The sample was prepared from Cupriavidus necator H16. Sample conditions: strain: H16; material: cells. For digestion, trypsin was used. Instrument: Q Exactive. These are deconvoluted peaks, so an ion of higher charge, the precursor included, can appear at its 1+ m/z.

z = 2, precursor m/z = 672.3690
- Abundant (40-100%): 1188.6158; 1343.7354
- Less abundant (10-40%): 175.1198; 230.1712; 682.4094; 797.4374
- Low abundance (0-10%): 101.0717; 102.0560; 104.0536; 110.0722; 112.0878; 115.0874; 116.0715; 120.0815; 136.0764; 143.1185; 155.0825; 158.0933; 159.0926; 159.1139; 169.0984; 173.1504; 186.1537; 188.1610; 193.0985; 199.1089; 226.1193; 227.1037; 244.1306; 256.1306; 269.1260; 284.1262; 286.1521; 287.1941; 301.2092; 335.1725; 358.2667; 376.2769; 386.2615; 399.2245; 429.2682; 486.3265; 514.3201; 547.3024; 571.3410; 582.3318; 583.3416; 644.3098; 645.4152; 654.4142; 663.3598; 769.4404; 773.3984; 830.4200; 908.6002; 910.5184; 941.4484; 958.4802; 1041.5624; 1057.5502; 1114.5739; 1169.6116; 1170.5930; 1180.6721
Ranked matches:
#1 [+229.1629]-GVQGPELMQR | 99%
PTMs: a TMT 6/10/11-plex tag on the N-terminus
Monoisotopic mass: 1342.7230 Da
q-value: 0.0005
Order not shown by the fragments: P5-E6
Assignments: 101.0717 is Q immonium | 102.0560 is E immonium | 104.0536 is M immonium | 112.0878 is R-NH3 immonium | 158.0933 is y1-NH3+ | 175.1198 is y1+ | 230.1712 is tag ion | 284.1262 is internal GPE | 286.1521 is y2-NH3+ | 287.1941 is b1+ | 358.2667 is a2+ | 386.2615 is b2+ | 486.3265 is a3+ | 514.3201 is b3+ | 547.3024 is y4+ | 571.3410 is b4+ | 663.3598 is parent-H2O++ | 769.4404 is a6+ | 773.3984 is y6+ | 797.4374 is b6+ | 830.4200 is y7+ | 910.5184 is b7+ | 941.4484 is y8-NH3+ | 958.4802 is y8+ | 1041.5624 is b8+ | 1057.5502 is y9+ | 1169.6116 is b9+ | 1343.7354 is parent+